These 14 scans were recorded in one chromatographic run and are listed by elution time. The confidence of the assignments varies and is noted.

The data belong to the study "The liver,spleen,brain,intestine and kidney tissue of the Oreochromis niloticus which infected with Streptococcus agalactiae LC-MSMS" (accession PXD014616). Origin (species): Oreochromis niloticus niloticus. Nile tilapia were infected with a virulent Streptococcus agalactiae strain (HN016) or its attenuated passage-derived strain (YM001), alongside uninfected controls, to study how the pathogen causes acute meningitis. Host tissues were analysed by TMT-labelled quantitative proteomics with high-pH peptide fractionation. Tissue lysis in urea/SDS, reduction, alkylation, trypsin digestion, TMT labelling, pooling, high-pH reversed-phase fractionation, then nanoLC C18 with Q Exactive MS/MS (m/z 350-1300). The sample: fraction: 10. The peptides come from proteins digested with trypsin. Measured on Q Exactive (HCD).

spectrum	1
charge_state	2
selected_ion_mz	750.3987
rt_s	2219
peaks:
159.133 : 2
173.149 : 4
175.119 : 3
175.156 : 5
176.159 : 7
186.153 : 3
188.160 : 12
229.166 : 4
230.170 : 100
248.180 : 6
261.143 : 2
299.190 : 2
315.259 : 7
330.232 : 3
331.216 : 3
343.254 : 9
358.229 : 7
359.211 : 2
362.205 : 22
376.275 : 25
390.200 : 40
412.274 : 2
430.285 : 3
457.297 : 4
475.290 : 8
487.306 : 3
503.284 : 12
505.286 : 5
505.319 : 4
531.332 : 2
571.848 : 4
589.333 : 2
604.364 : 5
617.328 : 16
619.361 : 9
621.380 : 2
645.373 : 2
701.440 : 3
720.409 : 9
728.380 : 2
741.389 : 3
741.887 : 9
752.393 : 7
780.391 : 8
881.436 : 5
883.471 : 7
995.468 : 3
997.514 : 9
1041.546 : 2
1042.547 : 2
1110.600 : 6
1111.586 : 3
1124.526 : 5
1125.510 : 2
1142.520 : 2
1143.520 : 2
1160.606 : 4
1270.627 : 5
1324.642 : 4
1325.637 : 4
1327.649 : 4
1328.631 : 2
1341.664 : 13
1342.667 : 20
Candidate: [TMT6plex]-C[Carbamidomethyl]INYTNEK[TMT6plex], 0.99
Mods: a TMT 6/10/11-plex tag on the N-terminus, carbamidomethylation on C1 and a TMT 6/10/11-plex tag on K8
Chemical formula: C59[13C]8H108N14[15N]2O20S
Precursor mass error: -1.8 ppm
Matched intensity: 62%
What each peak is:
tag ion: 230.170
a1: 362.205
y1: 376.275
b1: 390.200
a2: 475.290
y2-H2O: 487.306
b2: 503.284
y2: 505.319
a3: 589.333
b3: 617.328
y3: 619.361
y4: 720.409
precursor-H2O 2+: 741.389
precursor-NH3 2+: 741.887
a4: 752.393
b4: 780.391
b5: 881.436
y5: 883.471
y6: 997.514
y7: 1110.600
b7: 1124.526

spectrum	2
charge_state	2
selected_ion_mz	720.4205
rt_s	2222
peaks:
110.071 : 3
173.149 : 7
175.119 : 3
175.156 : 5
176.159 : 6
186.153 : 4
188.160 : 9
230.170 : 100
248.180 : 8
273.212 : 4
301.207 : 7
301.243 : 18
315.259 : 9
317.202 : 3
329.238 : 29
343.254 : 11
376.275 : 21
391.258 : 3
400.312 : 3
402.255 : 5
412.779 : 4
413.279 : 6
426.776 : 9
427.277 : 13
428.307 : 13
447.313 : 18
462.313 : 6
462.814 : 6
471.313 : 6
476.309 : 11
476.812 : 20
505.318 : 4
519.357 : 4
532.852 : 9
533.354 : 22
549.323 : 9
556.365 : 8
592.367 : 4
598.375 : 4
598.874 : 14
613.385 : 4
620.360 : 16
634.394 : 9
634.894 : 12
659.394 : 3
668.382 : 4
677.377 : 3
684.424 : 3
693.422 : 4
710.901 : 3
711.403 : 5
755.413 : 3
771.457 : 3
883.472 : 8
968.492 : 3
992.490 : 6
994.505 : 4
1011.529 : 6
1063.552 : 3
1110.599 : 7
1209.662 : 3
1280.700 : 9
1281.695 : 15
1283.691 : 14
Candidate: [TMT6plex]-VVQGASYEK[TMT6plex] selected as M+1, 0.99
Mods: a TMT 6/10/11-plex tag on the N-terminus and a TMT 6/10/11-plex tag on K9
Chemical formula: C59[13C]8H109N13[15N]2O19
Matched intensity: 41%
Protein's organism: Oreochromis niloticus
What each peak is:
tag ion: 230.170
a1: 301.243
b1: 329.238
y1: 376.275
a2: 400.312
b2: 428.307
y2: 505.318
b3: 556.365
b4: 613.385
y3: 668.382
b5: 684.424
precursor-NH3 2+: 711.403
y4: 755.413
b6: 771.457
y6: 883.472
y7-NH3: 994.505
y7: 1011.529
b8: 1063.552
y8: 1110.599

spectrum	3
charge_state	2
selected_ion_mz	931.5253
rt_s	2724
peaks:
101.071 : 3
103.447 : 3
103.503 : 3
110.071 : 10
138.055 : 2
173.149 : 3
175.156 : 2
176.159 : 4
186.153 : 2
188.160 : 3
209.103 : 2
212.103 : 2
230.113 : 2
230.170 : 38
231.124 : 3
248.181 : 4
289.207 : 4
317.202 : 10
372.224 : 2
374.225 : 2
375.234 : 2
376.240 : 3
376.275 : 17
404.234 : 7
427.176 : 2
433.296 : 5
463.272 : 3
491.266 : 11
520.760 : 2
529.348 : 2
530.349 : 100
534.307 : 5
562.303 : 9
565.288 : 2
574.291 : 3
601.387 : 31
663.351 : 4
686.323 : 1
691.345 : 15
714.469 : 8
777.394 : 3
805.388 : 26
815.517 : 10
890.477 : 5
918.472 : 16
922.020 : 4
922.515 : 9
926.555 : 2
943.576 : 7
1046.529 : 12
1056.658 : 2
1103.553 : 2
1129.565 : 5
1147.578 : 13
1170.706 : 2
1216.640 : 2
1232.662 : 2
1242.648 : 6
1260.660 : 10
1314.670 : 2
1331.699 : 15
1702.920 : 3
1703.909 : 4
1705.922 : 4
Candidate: [TMT6plex]-SSSAENIQTLAPGK[TMT6plex] selected as M+1, 0.99
Mods: a TMT 6/10/11-plex tag on the N-terminus and a TMT 6/10/11-plex tag on K14
Chemical formula: C74[13C]8H139N19[15N]2O27
Matched intensity: 85%
Protein's organism: Oreochromis niloticus
What each peak is:
Imm-Q: 101.071
internal QT-H2O: 212.103
internal QT: 230.113
tag ion: 230.170
a1: 289.207
b1: 317.202
a2: 376.240
y1: 376.275
b2: 404.234
y2: 433.296
a3: 463.272
b3: 491.266
y3: 530.349
a4: 534.307
b4: 562.303
y4: 601.387
a5: 663.351
b5: 691.345
y5: 714.469
a6: 777.394
b6: 805.388
y6: 815.517
a7: 890.477
b7: 918.472
precursor-H2O 2+: 922.020
precursor-NH3 2+: 922.515
y7-NH3: 926.555
y7: 943.576
b8: 1046.529
y8: 1056.658
b9-H2O: 1129.565
b9: 1147.578
y9: 1170.706
a10: 1232.662
b10-H2O: 1242.648
b10: 1260.660
b11-NH3: 1314.670
b11: 1331.699

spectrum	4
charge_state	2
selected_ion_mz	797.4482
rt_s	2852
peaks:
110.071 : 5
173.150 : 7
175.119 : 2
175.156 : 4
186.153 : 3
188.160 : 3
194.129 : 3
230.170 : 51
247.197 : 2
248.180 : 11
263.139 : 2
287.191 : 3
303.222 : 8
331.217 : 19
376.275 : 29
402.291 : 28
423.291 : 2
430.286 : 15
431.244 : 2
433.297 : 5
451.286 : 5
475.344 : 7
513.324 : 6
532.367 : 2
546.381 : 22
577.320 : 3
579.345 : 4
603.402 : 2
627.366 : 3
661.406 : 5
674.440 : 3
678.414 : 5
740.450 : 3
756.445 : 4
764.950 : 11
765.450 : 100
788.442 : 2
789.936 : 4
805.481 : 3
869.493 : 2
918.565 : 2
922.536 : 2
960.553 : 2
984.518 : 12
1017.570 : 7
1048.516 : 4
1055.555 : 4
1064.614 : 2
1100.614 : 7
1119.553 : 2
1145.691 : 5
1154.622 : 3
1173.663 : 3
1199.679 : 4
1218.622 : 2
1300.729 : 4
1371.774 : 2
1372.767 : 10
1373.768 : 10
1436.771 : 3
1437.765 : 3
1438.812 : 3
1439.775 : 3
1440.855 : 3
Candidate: [TMT6plex]-TVM[Oxidation]GGLEN[Deamidated]AVK[TMT6plex], 0.99
Mods: a TMT 6/10/11-plex tag on the N-terminus, oxidation on M3, deamidation on N8 and a TMT 6/10/11-plex tag on K11
Chemical formula: C63[13C]8H122N14[15N]2O22S
Precursor mass error: -1.9 ppm
Matched intensity: 70%
What each peak is:
tag ion: 230.170
a1: 303.222
b1: 331.217
y1: 376.275
a2: 402.291
b2: 430.286
y2: 475.344
b3-CH4SO: 513.324
y3: 546.381
b3: 577.320
b5-CH4SO: 627.366
y4: 661.406
b6-CH4SO: 740.450
precursor-CH4SO 2+: 765.450
precursor-H2O 2+: 788.442
b7-CH4SO: 869.493
y7: 960.553
b8-CH4SO: 984.518
y8: 1017.570
b8: 1048.516
b9-CH4SO: 1055.555
y9-CH4SO: 1100.614
b9: 1119.553
b10-CH4SO: 1154.622
y10-CH4SO: 1199.679
b10: 1218.622

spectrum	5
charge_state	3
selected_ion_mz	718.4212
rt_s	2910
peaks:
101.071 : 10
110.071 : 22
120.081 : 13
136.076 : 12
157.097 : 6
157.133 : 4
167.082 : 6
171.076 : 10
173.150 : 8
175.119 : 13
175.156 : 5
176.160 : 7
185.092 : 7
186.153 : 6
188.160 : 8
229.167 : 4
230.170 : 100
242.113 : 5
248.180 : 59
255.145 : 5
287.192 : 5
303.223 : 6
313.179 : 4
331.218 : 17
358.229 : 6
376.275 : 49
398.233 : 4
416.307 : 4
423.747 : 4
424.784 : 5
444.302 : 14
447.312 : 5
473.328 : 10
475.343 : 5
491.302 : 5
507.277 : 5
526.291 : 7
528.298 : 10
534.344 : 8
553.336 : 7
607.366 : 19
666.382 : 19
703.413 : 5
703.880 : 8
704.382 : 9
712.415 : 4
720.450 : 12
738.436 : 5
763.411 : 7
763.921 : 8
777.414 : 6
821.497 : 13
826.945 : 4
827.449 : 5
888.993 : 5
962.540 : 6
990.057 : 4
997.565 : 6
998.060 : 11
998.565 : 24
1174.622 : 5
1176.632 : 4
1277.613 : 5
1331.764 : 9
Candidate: [TMT6plex]-TLYLTPEQEK[TMT6plex]DK[TMT6plex] selected as M+1, 0.99
Mods: a TMT 6/10/11-plex tag on the N-terminus, a TMT 6/10/11-plex tag on K10 and a TMT 6/10/11-plex tag on K12
Chemical formula: C89[13C]12H165N18[15N]3O29
Matched intensity: 45%
Protein's organism: Oreochromis niloticus
What each peak is:
Imm-Q: 101.071
Imm-Y: 136.076
tag ion: 230.170
a1: 303.223
b1: 331.218
y1: 376.275
a2: 416.307
y3 2+: 424.784
b2: 444.302
y2: 491.302
y5 2+: 553.336
b3: 607.366
y7 2+: 666.382
precursor-NH3 3+: 712.415
b4: 720.450
b5: 821.497
b11 2+: 888.993
y7: 1331.764

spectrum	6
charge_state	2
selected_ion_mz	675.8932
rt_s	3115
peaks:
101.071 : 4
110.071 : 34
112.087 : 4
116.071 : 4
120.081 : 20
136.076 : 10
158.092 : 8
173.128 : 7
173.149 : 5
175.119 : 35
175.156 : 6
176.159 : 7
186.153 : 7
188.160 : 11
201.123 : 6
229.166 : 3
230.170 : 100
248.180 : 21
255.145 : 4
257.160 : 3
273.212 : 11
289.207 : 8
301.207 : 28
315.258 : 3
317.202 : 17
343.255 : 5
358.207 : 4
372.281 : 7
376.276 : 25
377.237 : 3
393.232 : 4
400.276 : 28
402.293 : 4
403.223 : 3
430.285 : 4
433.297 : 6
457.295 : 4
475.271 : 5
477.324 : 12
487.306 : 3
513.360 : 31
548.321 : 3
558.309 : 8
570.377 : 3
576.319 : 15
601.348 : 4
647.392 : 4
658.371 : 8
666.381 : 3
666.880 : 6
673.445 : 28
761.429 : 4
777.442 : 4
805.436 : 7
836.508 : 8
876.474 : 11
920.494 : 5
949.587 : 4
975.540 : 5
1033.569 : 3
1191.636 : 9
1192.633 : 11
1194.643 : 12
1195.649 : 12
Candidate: [TMT6plex]-SIGNGFAVTVR selected as M+1, 0.99
Mods: a TMT 6/10/11-plex tag on the N-terminus
Chemical formula: C57[13C]4H101N16[15N]O17
Matched intensity: 39%
Protein's organism: Oreochromis niloticus
What each peak is:
Imm-R-NH3: 112.087
Imm-F: 120.081
y1-NH3: 158.092
y1: 175.119
tag ion: 230.170
y2-NH3: 257.160
a1: 289.207
b1: 317.202
y3-NH3: 358.207
a2: 402.293
b2: 430.285
b3: 487.306
b4: 601.348
b5: 658.371
precursor-H2O 2+: 666.381
precursor-NH3 2+: 666.880
a6: 777.442
b6: 805.436
b7: 876.474
y9: 920.494
b8: 975.540
y10: 1033.569

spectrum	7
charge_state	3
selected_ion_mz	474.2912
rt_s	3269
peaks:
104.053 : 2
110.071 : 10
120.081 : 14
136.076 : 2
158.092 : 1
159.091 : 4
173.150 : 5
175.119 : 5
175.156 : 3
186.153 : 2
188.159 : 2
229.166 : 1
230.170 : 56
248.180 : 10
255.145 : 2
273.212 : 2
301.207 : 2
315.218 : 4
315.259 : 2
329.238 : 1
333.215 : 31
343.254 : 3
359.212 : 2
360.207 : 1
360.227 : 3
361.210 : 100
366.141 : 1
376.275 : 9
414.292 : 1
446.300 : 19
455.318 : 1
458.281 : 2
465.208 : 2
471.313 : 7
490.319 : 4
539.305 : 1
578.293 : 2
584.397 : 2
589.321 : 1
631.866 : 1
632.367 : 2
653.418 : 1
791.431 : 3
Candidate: [TMT6plex]-IWFDK[TMT6plex]PR selected as M+1, 0.30; [TMT6plex]-LAGIGSQTSK[TMT6plex] selected as M+1, 0.20
More than one sequence is compatible with the scan.
What each peak is (best match):
Imm-F: 120.081
y1-NH3: 158.092
Imm-W: 159.091
y1: 175.119
tag ion: 230.170
y2-NH3: 255.145
y3 2+: 315.218
a1: 315.259
b1: 343.254
y6 2+: 539.305
b4: 791.431

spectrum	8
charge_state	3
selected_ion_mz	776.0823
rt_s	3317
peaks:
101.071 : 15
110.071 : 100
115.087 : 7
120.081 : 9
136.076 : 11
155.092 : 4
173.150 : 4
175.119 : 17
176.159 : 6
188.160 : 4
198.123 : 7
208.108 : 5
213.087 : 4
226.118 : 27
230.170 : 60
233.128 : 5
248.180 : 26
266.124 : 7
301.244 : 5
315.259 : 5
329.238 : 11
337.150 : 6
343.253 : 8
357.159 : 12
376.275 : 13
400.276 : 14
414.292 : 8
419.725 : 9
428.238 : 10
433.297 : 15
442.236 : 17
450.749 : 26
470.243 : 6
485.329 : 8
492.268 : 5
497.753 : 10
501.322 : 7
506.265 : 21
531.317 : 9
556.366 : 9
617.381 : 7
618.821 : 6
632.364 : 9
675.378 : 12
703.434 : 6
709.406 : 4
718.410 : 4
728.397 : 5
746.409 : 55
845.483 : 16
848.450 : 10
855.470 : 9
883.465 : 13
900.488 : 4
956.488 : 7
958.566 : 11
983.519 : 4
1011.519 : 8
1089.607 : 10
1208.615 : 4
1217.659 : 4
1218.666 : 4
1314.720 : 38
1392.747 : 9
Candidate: [TMT6plex]-VAMTNHQPQMLVAGATSIAR selected as M+1, 0.99
Mods: a TMT 6/10/11-plex tag on the N-terminus
Chemical formula: C96[13C]4H170N29[15N]O29S2
Matched intensity: 67%
Protein's organism: Oreochromis niloticus
What each peak is:
Imm-Q: 101.071
Imm-H: 110.071
y1: 175.119
internal QP-CO: 198.123
internal QP: 226.118
tag ion: 230.170
internal HQ: 266.124
a1: 301.244
b1: 329.238
internal PQM: 357.159
b2: 400.276
b6 2+: 442.236
internal PQML: 470.243
b7-NH3 2+: 497.753
b7 2+: 506.265
b3: 531.317
b9 2+: 618.821
b4: 632.364
y7: 675.378
a5: 718.410
b5-H2O: 728.397
b5: 746.409
y9: 845.483
a6: 855.470
b6: 883.465
y10: 958.566
b7: 1011.519
y11: 1089.607
y12: 1217.659
y12 M+1: 1218.666
y13: 1314.720

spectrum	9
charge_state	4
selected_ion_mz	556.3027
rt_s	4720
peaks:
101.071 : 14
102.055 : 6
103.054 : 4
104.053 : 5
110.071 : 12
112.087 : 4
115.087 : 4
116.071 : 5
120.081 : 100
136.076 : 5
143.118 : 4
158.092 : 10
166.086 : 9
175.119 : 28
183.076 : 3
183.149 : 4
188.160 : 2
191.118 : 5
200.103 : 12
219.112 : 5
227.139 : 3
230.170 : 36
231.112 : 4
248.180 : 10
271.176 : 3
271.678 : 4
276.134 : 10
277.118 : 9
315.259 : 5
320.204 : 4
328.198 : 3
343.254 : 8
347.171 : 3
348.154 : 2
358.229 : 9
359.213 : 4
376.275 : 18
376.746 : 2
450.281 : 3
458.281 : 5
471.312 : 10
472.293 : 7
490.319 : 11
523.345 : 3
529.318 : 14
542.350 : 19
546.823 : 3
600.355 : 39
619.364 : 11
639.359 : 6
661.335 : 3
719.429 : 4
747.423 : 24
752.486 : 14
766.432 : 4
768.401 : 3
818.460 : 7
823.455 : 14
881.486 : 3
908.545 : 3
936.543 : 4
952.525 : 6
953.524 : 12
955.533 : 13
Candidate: [TMT6plex]-QIAPLFAQMAADDENK[TMT6plex] selected as M+2, 0.90
Mods: a TMT 6/10/11-plex tag on the N-terminus and a TMT 6/10/11-plex tag on K16
Chemical formula: C92[13C]8H160N22[15N]2O30S
Matched intensity: 41%
Protein's organism: Oreochromis niloticus
What each peak is:
Imm-Q: 101.071
Imm-E: 102.055
Imm-M: 104.053
Imm-F: 120.081
tag ion: 230.170
internal FAQ: 347.171
b1: 358.229
y1: 376.275
b2: 471.312
y2: 490.319
b3: 542.350
y3: 619.364
b5: 752.486

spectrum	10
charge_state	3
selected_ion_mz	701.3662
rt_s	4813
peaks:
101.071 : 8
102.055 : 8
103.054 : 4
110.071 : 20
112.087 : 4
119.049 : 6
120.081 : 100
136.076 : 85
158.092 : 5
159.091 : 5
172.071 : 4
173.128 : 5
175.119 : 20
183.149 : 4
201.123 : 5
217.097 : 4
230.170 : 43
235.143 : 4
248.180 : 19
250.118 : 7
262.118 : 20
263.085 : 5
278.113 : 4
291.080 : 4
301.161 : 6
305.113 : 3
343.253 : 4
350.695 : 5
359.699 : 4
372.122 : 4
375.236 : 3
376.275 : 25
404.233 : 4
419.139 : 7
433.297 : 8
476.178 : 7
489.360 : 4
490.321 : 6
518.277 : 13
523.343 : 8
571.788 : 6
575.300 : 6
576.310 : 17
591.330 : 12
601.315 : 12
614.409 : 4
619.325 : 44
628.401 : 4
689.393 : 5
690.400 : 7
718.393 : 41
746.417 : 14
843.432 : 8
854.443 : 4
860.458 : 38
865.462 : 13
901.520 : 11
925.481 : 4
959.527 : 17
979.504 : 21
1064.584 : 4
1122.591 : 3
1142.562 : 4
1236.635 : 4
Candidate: [TMT6plex]-SSNTVFNYVNGISNSLR selected as M+1, 0.99
Mods: a TMT 6/10/11-plex tag on the N-terminus
Chemical formula: C88[13C]4H146N25[15N]O30
Matched intensity: 72%
Protein's organism: Oreochromis niloticus
What each peak is:
Imm-R-NH3: 112.087
Imm-F: 120.081
Imm-Y: 136.076
y1-NH3: 158.092
internal NG: 172.071
internal TV-CO: 173.128
y1: 175.119
internal TV: 201.123
tag ion: 230.170
internal NY-CO: 250.118
internal FN: 262.118
internal NY: 278.113
y3: 375.236
b2: 404.233
b3: 518.277
y5: 576.310
a4: 591.330
b4-H2O: 601.315
b4: 619.325
y6: 689.393
a5: 690.400
b5: 718.393
y7: 746.417
y8-NH3: 843.432
y8: 860.458
b6: 865.462
y9: 959.527
b7: 979.504
y10: 1122.591
b8: 1142.562
y11: 1236.635

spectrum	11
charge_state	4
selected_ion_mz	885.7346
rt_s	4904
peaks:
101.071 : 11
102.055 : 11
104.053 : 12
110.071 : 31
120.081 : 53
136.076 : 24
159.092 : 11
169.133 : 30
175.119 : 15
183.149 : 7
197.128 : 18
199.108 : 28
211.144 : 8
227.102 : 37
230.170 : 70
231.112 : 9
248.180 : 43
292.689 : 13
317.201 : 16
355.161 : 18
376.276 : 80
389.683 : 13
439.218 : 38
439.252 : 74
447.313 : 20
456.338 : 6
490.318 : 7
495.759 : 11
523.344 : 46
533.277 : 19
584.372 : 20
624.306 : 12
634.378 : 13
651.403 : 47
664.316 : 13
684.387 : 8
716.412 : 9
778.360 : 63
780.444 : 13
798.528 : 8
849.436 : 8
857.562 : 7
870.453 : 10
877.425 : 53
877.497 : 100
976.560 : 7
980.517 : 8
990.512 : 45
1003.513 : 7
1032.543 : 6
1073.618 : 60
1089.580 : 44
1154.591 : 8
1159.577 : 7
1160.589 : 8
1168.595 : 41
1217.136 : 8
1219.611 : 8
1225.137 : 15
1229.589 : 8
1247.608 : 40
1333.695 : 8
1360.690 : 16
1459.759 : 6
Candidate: [TMT6plex]-SSEMNVLVP[Oxidation]NK[TMT6plex]DGEFTEIPVPEQFK[TMT6plex] selected as M+2, 0.80; [TMT6plex]-SSEMNVLVPNK[TMT6plex]DGEFTEIP[Oxidation]VPEQFK[TMT6plex] selected as M+2, 0.10
Localization is not certain.
Protein's organism: Oreochromis niloticus
What each peak is (best match):
Imm-Q: 101.071
Imm-E: 102.055
Imm-M: 104.053
Imm-F: 120.081
internal PV-CO: 169.133
internal IP-CO: 183.149
internal PV: 197.128
internal PE-CO: 199.108
internal IP: 211.144
internal PE: 227.102
tag ion: 230.170
b1: 317.201
internal PEQ: 355.161
y1: 376.276
y5 2+: 439.252
y2: 523.344
b3: 533.277
y3-NH3: 634.378
y3: 651.403
b4: 664.316
b5: 778.360
y4: 780.444
a6: 849.436
b6: 877.425
y5: 877.497
y6: 976.560
b7: 990.512
y7: 1073.618
b8: 1089.580

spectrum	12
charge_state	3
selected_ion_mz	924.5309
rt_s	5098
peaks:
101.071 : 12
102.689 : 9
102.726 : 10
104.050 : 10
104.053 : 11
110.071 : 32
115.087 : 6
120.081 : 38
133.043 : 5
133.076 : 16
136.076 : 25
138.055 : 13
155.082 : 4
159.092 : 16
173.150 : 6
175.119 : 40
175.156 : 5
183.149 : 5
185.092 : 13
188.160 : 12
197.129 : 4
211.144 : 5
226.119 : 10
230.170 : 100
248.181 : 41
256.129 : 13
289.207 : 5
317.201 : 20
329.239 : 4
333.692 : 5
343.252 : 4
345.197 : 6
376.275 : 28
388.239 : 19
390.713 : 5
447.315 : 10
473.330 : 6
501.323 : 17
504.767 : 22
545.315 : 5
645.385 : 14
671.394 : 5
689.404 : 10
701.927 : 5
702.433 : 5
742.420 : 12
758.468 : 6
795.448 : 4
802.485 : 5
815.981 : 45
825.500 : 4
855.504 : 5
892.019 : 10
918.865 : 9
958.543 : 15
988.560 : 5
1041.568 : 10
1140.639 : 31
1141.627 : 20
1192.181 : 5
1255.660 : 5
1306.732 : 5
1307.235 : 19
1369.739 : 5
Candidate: [TMT6plex]-SAITSLWGK[TMT6plex]IDVGEIGPQALTR selected as M+1, 0.99
Mods: a TMT 6/10/11-plex tag on the N-terminus and a TMT 6/10/11-plex tag on K9
Chemical formula: C119[13C]8H210N30[15N]2O36
Matched intensity: 47%
Protein's organism: Oreochromis niloticus
What each peak is:
Imm-Q: 101.071
Imm-W: 159.092
y1: 175.119
tag ion: 230.170
a1: 289.207
b1: 317.201
b2: 388.239
a3: 473.330
b3: 501.323
b5-H2O: 671.394
b5: 689.404
b9 2+: 701.927
b9 2+ M+1: 702.433
y7: 742.420
b10 2+: 758.468
b6: 802.485
b11 2+: 815.981
y8: 855.504
y15 2+: 892.019
b14 2+: 958.543
b7: 988.560
y10: 1041.568
y11: 1140.639
y20 2+: 1192.181
y12: 1255.660

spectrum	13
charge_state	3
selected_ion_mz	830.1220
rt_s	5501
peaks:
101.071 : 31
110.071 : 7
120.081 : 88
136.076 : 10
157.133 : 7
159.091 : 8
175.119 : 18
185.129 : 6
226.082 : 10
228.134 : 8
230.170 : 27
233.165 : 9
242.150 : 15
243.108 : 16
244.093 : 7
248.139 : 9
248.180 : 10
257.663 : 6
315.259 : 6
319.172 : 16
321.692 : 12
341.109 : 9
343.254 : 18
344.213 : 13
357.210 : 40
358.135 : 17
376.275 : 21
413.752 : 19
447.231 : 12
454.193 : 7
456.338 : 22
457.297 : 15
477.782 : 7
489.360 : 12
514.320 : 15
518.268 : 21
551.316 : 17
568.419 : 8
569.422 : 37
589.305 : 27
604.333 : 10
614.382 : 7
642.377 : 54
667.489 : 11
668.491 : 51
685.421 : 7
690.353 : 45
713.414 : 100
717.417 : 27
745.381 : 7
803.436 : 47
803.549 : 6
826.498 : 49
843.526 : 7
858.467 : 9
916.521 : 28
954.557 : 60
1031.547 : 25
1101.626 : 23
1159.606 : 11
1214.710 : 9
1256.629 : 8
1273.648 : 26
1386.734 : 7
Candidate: [TMT6plex]-NLGQALQFLNQDILTAAQGSR selected as M+1, 0.99
Mods: a TMT 6/10/11-plex tag on the N-terminus
Chemical formula: C105[13C]4H180N31[15N]O34
Matched intensity: 70%
Protein's organism: Oreochromis niloticus
What each peak is:
Imm-Q: 101.071
Imm-F: 120.081
internal AL-CO: 157.133
y1: 175.119
internal AL: 185.129
internal LN: 228.134
tag ion: 230.170
internal LQ: 242.150
internal NQ: 243.108
internal QD: 244.093
y3: 319.172
b1: 344.213
internal LTAA: 357.210
internal NQD: 358.135
y4: 447.231
b2: 457.297
b3: 514.320
y5: 518.268
y6: 589.305
a4: 614.382
b4: 642.377
a5: 685.421
y7: 690.353
b5: 713.414
y8: 803.436
b6: 826.498
y9: 916.521
b7: 954.557
y10: 1031.547
b8: 1101.626
y11: 1159.606
b9: 1214.710
y12-NH3: 1256.629
y12: 1273.648
y13: 1386.734

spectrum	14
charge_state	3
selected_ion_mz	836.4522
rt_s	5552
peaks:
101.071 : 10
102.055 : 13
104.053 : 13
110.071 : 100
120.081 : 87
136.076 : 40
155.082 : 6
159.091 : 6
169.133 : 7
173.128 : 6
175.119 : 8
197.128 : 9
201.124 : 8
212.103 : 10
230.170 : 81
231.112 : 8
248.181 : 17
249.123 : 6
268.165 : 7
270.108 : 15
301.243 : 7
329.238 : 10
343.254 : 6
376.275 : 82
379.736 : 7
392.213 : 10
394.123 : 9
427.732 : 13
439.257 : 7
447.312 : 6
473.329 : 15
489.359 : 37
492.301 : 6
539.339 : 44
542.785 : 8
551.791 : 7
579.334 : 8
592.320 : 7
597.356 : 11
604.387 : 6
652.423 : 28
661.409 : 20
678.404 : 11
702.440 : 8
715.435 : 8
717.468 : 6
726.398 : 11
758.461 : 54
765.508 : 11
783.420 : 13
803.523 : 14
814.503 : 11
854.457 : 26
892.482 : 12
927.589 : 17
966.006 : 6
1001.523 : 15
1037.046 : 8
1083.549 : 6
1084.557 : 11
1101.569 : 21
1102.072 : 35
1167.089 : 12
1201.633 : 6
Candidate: [TMT6plex]-NGPVEGAFTVYDDFLLYK[TMT6plex] selected as M+1, 0.99
Mods: a TMT 6/10/11-plex tag on the N-terminus and a TMT 6/10/11-plex tag on K18
Chemical formula: C113[13C]8H178N22[15N]2O33
Matched intensity: 43%
Protein's organism: Oreochromis niloticus
What each peak is:
Imm-E: 102.055
Imm-F: 120.081
Imm-Y: 136.076
tag ion: 230.170
y1: 376.275
internal YDD: 394.123
y2: 539.339
b4: 597.356
y3: 652.423
b5: 726.398
y4: 765.508
b6: 783.420
b7: 854.457
b8: 1001.523
b9-H2O: 1084.557
b10: 1201.633